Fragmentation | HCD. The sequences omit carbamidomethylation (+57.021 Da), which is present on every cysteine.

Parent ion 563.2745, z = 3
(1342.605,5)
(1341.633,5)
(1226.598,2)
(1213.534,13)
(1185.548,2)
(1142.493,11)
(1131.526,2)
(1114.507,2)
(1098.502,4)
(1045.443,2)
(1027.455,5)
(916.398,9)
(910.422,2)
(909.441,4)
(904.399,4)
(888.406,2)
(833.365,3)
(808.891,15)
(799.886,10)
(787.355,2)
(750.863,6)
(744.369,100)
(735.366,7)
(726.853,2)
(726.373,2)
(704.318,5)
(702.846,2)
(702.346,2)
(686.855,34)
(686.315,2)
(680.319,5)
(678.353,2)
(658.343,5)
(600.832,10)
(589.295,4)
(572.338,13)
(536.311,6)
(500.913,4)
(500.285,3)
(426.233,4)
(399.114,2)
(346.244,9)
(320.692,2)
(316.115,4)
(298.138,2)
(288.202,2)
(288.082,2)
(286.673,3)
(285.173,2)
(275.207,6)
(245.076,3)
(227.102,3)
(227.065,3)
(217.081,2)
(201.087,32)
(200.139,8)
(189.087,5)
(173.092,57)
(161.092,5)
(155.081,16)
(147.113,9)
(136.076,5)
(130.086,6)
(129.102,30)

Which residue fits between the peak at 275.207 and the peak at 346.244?
The spacing of 71.037 matches alanine (A), whose residue mass is 71.037.

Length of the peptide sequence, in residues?
Residue count: 15.

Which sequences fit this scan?
AEDGDELRTEPEAKK, very high, 99%

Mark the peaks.
- y13++, 744.369
- a2, 173.092
- y12++, 686.855
- b2, 201.087
- y1-H2O, 129.102
- y14++, 808.891
- y5, 572.338
- b11, 1213.534
- y10++, 600.832
- y14-H2O++, 799.886
- y1, 147.113
- y3, 346.244
- int. AK, 200.139
- y13-H2O++, 735.366
- y2, 275.207
- y9++, 536.311
- y1-NH3, 130.086
- y11++, 658.343
- b3, 316.115
- int. PEAK, 426.233
- int. ED, 245.076
- int. ELRT, 500.285
- y5++, 286.673
- int. ED-H2O, 227.065
- int. EP, 227.102
- int. PEA, 298.138
- int. ED-CO, 217.081
- int. DGD, 288.082